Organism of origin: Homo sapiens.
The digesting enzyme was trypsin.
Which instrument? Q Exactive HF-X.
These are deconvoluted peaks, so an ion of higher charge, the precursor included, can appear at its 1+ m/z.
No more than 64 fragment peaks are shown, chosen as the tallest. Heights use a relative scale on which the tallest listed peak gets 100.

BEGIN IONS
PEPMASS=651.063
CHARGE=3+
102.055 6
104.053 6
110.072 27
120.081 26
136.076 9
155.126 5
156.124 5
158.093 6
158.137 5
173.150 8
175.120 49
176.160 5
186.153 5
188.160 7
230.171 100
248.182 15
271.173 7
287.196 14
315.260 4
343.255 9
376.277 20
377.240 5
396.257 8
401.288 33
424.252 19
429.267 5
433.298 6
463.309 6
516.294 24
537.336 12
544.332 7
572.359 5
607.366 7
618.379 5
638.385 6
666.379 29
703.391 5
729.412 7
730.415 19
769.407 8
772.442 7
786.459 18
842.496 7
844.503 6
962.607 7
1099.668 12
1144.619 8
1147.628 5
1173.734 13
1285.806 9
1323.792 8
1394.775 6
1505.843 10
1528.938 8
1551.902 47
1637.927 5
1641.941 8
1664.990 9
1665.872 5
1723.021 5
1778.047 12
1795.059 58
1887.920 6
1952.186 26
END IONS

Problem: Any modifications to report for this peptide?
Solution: Yes (a TMT 6/10/11-plex tag on the N-terminus and a TMT 6/10/11-plex tag on K8).

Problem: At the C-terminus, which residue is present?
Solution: R = arginine.

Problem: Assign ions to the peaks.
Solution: y1 +R = 175.12; y3 +II = 401.29; y9 = 1285.81; y12 +HLE = 1664.99; b1 +(tmt)-G = 287.20; b2 +H = 424.25; b3 +L = 537.34; b4 +E = 666.38; y1-NH3 = 158.09; a2 = 396.26; a4 = 638.39; int. GEK(tmt) = 544.33; immonium E = 102.06; immonium H = 110.07; whole tag = 230.17

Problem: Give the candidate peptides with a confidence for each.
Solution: (tmt)-GHLEIGEK(tmt)LDIIR (confident)

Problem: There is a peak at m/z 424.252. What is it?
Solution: The ion observed at m/z 424.252 is b2. It represents the first 2 residues (GH), charge 1+.

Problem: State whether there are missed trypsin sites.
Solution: 1 left uncut: after K8.

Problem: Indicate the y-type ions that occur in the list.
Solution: y1, y3, y9 and y12.